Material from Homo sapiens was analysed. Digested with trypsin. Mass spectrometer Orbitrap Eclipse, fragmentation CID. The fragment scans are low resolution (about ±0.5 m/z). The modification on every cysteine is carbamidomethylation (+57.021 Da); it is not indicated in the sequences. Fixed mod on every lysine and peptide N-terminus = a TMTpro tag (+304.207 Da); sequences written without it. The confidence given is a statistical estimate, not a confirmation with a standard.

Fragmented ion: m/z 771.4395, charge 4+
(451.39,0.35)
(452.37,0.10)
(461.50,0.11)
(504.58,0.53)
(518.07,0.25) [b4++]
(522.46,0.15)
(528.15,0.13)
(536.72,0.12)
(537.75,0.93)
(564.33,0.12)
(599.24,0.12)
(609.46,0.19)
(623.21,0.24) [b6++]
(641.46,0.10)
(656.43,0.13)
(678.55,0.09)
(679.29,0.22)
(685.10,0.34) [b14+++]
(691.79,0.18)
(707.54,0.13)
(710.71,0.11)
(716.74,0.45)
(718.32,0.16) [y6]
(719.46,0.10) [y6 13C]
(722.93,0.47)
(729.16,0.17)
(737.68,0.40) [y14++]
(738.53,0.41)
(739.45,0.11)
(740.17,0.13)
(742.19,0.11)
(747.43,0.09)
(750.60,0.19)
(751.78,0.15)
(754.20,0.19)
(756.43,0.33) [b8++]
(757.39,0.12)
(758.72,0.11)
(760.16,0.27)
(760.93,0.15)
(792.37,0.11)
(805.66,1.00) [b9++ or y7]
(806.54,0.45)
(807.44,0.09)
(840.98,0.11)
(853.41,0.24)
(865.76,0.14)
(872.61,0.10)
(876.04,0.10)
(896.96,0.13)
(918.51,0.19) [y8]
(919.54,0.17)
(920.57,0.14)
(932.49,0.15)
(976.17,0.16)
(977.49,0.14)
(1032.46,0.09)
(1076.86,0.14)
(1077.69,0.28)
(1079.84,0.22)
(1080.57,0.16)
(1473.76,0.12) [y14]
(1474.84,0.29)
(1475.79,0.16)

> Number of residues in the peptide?
The peptide has 23 residues.

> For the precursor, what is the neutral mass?
First m/z − 1.00728, then × 4: 3081.729 Da.

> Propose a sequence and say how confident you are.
{"APEKPLHEVPSGNSLLSSETILR": "high"}

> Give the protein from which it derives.
SH3 domain-containing kinase-binding protein 1 (SH3KBP1, Q96B97), residues 69 to 91.

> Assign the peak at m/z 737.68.
For m/z 737.68, the assignment is y14++: the last 14 residues (PSGNSLLSSETILR), charge 2+.

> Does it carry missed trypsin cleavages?
None were missed.

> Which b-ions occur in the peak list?
b4, b6, b8 and b14.